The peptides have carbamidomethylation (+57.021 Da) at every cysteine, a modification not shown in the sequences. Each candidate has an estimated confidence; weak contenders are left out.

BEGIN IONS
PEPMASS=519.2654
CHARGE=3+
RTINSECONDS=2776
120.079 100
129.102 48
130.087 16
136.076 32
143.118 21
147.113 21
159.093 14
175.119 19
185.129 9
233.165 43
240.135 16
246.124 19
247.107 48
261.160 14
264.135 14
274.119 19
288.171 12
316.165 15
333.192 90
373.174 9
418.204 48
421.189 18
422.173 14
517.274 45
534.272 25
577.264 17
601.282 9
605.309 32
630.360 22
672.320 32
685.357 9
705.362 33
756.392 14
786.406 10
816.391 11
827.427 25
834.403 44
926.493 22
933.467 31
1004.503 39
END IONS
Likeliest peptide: QYFIAVEKEDWK [99%]
Elemental formula: C74H106N16O21 | Calculated mass: 1554.7718 Da | Precursor error: +1.6 ppm | Intensity explained: 66% | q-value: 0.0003 | Source protein: RNA helicase (SMACR_03934, A0A8S9A2D7) | Location: 241-252 | Organism: Sordaria macrospora | Order not shown by the fragments: Q1-I4, E9-D10
Peak identities:
120.079	imm(F)
129.102	y1-H2O
130.087	y1-NH3
136.076	imm(Y)
147.113	y1
159.093	imm(W)
185.129	int(IA)
233.165	int(FI-CO)
261.160	int(FI)
264.135	a2
274.119	b2-H2O
316.165	y2-NH3
333.192	y2
373.174	int(KED)
421.189	b3-H2O
422.173	b3-NH3
534.272	b4-H2O
577.264	y4
605.309	b5-H2O
705.362	y5
816.391	y6-H2O
834.403	y6
933.467	y7
1004.503	y8
Probable co-eluting peptide: KAEENIAAVIVGADR/3 at m/z 519.29, with y1 175.119, y4 418.204, y5 517.274, y6 630.360, b6 685.357, b7 756.392, b8 827.427, b9 926.493

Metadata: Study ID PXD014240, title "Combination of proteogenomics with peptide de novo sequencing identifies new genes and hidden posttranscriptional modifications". The sample derives from Sordaria macrospora. Experimental condition: strain: R19027 (wild type); genotype: wild type; genome: PRJNA391581; material: mycelium; time: 7 days; medium: BMM liquid medium; method: trypsin digestion, pH 8. Protein cleavage by trypsin.